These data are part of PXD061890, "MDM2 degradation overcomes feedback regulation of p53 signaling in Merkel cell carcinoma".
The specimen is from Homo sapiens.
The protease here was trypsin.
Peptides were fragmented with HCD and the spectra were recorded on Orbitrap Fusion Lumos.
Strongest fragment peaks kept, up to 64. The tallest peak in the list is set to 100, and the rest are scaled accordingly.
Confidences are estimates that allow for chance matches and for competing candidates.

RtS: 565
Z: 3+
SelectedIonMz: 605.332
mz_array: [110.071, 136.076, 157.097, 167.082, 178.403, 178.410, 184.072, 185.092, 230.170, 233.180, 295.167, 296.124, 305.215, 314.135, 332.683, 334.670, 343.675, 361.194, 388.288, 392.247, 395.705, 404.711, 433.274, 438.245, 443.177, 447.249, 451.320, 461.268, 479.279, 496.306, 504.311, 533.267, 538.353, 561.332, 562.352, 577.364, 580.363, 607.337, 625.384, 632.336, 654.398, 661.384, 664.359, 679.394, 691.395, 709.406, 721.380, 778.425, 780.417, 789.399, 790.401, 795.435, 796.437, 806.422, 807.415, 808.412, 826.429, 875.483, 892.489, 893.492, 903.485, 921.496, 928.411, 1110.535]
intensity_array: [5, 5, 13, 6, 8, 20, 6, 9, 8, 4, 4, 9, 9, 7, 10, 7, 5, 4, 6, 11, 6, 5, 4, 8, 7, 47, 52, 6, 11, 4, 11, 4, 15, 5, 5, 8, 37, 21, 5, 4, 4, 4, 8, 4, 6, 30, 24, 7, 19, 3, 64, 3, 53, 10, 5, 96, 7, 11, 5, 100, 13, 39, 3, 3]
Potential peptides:
1. (tmtpro)-SSQGGSLPSEEK(tmtpro) | very high, 99%
Formula: C64[13C]14H130N16[15N]4O28
Bonds covered: 11 of 11
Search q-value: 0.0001
Source protein: Secretogranin-1 (CHGB, P05060)
Residues: 293-304
Measured neutral mass: 1812.974 Da
Residues whose order the peaks leave open: none
Labelled peaks: 157.097 (PS-CO internal) | 167.082 (PS-H2O internal) | 185.092 (PS internal) | 296.124 (PSE-H2O internal) | 305.215 (tag ion) | 314.135 (PSE internal) | 392.247 (b1) | 438.245 (y5-H2O++) | 443.177 (PSEE internal) | 447.249 (y5++) | 451.320 (y1) | 461.268 (b2-H2O) | 479.279 (b2) | 562.352 (y2-H2O) | 580.363 (y2) | 607.337 (b3) | 664.359 (b4) | 691.395 (y3-H2O) | 709.406 (y3) | 721.380 (b5) | 778.425 (y4-H2O) | 780.417 (a6) | 790.401 (b6-H2O) | 796.437 (y4) | 808.412 (b6) | 875.483 (y5-H2O) | 893.492 (y5) | 903.485 (b7-H2O) | 921.496 (b7)